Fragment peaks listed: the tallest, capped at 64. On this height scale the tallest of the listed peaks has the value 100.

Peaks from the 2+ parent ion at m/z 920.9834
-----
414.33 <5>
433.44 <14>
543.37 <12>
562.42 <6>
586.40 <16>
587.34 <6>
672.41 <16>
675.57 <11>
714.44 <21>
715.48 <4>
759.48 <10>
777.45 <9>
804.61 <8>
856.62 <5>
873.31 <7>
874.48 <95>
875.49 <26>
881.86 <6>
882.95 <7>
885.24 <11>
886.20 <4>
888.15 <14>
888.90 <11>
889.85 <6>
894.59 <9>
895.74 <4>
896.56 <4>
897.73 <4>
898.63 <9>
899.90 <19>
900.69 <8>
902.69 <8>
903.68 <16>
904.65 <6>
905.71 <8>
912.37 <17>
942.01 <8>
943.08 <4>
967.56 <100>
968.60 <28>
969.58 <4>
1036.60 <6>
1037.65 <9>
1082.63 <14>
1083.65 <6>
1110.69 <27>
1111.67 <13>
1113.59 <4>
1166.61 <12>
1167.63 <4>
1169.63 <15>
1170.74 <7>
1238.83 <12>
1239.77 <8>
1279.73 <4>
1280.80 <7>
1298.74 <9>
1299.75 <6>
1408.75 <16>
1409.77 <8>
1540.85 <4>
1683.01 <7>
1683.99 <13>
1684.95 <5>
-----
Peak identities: 433.44 = y2; 562.42 = y3; 675.57 = y4; 804.61 = y5; 967.56 = y6; 1082.63 = y7; 1169.63 = y8; 1298.74 = y9; 714.44 = y10++; 1540.85 = y11; 414.33 = b2; 543.37 = b3; 672.41 = b4; 759.48 = b5; 874.48 = b6; 1037.65 = b7; 1166.61 = b8; 1279.73 = b9; 1408.75 = b10; 1280.80 = y9-H2O; 856.62 = b6-H2O; 912.37 = p-H2O++; 875.49 = b6 isotope; 968.60 = y6 isotope; 1083.65 = y7 isotope; 1167.63 = b8 isotope; 1170.74 = y8 isotope; 1299.75 = y9 isotope
Best candidate: [TMT6plex]-ALEESN[Deamidated]YELEGK[TMT6plex] (confidence 99%)
Precursor mass error: +0.8 ppm
Intensity explained: 61%
Cleavages seen: 10 of 11
Source protein: Keratin, type I cytoskeletal 10 (KRT10, P13645)
Position in protein: 166-177
Neutral mass: 1839.952 Da
Order not fixed by the main ion series: G11-K12

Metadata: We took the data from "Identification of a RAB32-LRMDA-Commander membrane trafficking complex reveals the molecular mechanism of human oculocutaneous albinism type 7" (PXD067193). The sample was sourced from Homo sapiens. The sample: material: GFP-trap pulldown from cultured cells; treatment: GFP-trap pull-down; method: TMT 10plex, high-pH fractionated, SPS-MS3, Proteome Discoverer result file. The proteins underwent trypsin digestion. MS2 fragmentation method: CID. Fragment tolerance: 0.5 m/z.